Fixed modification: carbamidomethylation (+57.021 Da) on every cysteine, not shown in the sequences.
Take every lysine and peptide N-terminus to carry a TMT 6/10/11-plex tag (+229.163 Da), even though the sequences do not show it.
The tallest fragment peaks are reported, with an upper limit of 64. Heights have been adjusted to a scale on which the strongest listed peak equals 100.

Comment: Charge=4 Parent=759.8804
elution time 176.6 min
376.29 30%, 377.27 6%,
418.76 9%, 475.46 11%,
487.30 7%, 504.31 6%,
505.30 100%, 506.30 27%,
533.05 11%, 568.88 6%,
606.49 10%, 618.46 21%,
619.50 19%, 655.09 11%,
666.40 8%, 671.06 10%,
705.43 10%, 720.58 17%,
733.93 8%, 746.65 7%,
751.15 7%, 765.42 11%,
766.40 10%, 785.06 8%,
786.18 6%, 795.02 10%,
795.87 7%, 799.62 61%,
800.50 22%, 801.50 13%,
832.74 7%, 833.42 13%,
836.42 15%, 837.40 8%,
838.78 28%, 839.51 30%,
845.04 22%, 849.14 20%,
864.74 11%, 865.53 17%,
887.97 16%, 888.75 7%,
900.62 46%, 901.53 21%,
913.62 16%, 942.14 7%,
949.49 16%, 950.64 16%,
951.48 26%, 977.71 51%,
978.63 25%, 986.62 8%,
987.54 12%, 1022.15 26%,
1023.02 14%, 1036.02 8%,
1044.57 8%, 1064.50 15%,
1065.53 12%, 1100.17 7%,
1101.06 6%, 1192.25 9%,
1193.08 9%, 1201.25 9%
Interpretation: LCYVALDFEQEMATAASS[Formyl]SSLEK [25%]; else LCYVALDFEQEMATAASSS[Formyl]SLEK [25%]; else LCYVALDFEQEMATAAS[Formyl]SSSLEK [25%]
Neutral mass: 3035.492 Da
Ion assignments under the best match:
376.29 → y1
377.27 → y1 M+1
487.30 → y2-18
505.30 → y2
506.30 → y2 M+1
568.88 → y9(2+)
618.46 → y3
655.09 → y11(2+)
666.40 → b3
705.43 → y4
720.58 → y12(2+)
765.42 → b4
785.06 → y13(2+)
799.62 → b11(2+)
836.42 → b5
837.40 → b5 M+1
849.14 → y14(2+)
900.62 → b13(2+)
913.62 → y15(2+)
942.14 → b14-18(2+)
949.49 → b6
977.71 → b15-18(2+)
986.62 → b15(2+)
1022.15 → b16(2+)
1044.57 → y17(2+)
1064.50 → b7
1201.25 → b20-18(2+)

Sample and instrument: Sample organism: Homo sapiens. The study characterises ABD957, a selective covalent inhibitor of ABHD17 depalmitoylases, and its effects on N-Ras and proteome-wide protein palmitoylation in NRAS-mutant acute myeloid leukemia cells. OCI-AML3 cells were treated with inhibitors (for example ABD957 or Palmostatin M) and metabolically labelled in situ with the alkyne fatty acid probe 17-ODYA. Labelled proteins were then enriched and quantified by LC-MS. Sample details: strain: OCI-AML3; material: cells. The enzyme used for digestion was trypsin. Note that fragmentation was by CID. Low-resolution MS/MS; allow 0.5 m/z on fragment masses.